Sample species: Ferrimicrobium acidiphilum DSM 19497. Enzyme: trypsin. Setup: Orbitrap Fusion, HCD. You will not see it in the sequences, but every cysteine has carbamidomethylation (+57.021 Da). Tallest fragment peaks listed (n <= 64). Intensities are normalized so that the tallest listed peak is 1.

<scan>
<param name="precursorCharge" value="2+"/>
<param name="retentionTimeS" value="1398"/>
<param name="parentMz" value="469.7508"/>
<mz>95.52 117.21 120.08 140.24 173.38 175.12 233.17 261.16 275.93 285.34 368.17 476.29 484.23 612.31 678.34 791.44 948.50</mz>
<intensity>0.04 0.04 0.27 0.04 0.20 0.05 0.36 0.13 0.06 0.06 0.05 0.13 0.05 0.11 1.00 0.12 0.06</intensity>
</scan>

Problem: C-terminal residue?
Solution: R, arginine.

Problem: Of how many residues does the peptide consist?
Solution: 8 residues long.

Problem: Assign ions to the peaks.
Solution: 175.12 = y1, 476.29 = y4, 678.34 = y6, 791.44 = y7, 261.16 = b2, 233.17 = a2, 120.08 = immonium F

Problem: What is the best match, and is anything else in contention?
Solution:
1. FLSDTVTR [99%]

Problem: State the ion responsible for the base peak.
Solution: The peak at m/z 678.34 is the ion y6, which here means the last 6 residues (SDTVTR), charge 1+.